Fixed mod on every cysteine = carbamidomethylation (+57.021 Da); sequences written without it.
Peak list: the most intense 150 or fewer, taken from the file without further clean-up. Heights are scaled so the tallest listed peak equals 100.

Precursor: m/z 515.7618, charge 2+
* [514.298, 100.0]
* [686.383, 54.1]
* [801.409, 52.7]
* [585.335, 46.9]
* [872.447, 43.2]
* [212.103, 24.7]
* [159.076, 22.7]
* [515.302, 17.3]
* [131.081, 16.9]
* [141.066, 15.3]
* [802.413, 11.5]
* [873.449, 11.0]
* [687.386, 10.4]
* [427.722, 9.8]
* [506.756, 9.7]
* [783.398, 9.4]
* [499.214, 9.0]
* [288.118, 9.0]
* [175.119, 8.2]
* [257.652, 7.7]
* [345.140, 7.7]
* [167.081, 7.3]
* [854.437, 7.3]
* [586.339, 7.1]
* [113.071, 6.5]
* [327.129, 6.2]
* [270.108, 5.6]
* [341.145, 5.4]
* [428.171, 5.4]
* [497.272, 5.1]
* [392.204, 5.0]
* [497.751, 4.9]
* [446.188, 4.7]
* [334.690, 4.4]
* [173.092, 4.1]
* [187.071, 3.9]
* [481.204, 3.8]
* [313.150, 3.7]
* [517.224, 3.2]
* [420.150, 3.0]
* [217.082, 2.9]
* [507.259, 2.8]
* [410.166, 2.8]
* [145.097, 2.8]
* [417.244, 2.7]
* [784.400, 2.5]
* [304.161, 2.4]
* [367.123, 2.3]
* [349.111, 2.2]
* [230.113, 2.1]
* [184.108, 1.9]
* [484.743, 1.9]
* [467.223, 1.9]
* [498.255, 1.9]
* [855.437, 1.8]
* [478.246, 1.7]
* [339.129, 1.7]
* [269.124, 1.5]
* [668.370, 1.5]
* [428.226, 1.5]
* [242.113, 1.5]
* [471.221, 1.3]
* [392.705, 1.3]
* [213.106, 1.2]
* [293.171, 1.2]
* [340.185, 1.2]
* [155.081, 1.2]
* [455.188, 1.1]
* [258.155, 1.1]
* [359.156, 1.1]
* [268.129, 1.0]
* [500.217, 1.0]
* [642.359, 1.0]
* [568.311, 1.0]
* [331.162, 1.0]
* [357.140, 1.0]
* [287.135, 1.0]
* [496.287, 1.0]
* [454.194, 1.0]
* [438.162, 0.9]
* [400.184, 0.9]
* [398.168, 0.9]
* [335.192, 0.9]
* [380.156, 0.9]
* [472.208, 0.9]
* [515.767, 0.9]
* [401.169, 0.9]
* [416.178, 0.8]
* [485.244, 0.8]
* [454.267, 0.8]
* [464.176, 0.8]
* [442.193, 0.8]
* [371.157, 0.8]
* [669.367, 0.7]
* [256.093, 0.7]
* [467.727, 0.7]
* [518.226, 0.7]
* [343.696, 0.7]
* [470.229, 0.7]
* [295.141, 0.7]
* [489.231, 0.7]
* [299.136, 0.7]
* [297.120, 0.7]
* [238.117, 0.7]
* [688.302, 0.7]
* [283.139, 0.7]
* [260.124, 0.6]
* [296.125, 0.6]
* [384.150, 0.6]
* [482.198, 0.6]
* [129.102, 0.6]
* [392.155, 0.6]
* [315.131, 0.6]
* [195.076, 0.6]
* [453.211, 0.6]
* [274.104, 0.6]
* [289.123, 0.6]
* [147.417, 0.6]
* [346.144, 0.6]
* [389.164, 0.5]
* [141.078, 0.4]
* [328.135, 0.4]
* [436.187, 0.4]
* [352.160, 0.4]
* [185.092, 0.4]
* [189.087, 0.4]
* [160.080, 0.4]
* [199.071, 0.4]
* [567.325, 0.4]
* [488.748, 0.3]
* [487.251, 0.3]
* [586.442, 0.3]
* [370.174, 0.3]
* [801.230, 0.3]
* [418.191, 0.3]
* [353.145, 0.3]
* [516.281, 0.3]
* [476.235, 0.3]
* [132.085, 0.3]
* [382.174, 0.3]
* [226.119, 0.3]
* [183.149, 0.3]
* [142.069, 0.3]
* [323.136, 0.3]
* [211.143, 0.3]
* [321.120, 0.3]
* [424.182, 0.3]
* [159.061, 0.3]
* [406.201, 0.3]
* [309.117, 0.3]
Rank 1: GTADTAPLER
How sure: 99%
Formula: C42H71N13O17
Calculated mass: 1029.5091 Da
Cleavages seen: 8 of 9
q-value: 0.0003
Order not shown by the fragments: A6-P7
Matched peaks:
y1+	175.119
y2+	304.161
y3+	417.244
y5+	585.335
y5++	293.171
y6+	686.383
y6++	343.696
y7+	801.409
y8+	872.447
y9++	487.251
b2+	159.076
b3+	230.113
b4+	345.140
b5+	446.188
y2-NH3+	287.135
y4-H2O+	496.287
y4-NH3+	497.272
y5-H2O+	567.325
y5-NH3+	568.311
y6-H2O+	668.370
y6-H2O++	334.690
y7-H2O+	783.398
y7-H2O++	392.204
y8-H2O+	854.437
y8-H2O++	427.722
y9-H2O++	478.246
b2-H2O+	141.066
b3-H2O+	212.103
b4-H2O+	327.129
b6-H2O+	499.214
a2+	131.081
a5+	418.191
p-H2O++	506.756
p++	515.767
internal TA-CO	145.097
internal TA-H2O	155.081
internal TA	173.092
internal PL-CO	183.149
internal AD	187.071
internal DT-CO	189.087
internal DT-H2O	199.071
internal PL	211.143
internal DT	217.082
internal TAD-H2O	270.108
internal TAD	288.118
internal PLE	340.185
internal ADTA	359.156
internal TADT	389.164
a2+ isotope	132.085
b2-H2O+ isotope	142.069
b2+ isotope	160.080
b3-H2O+ isotope	213.106
internal TAD isotope	289.123
b4-H2O+ isotope	328.135
y6-H2O++ isotope	335.192
b4+ isotope	346.144
y7-H2O++ isotope	392.705
y8-H2O++ isotope	428.226
b6-H2O+ isotope	500.217
p-H2O++ isotope	507.259
y5+ isotope	586.339
y6-H2O+ isotope	669.367
y6+ isotope	687.386
y7-H2O+ isotope	784.400
y7+ isotope	802.413
y8-H2O+ isotope	855.437
y8+ isotope	873.449

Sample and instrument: Recorded for this sample: run type: standard; material: synthetic tryptic peptide pool. MS instrument: Orbitrap Fusion ETD | fragmentation: HCD. Origin: chemical peptide synthesis.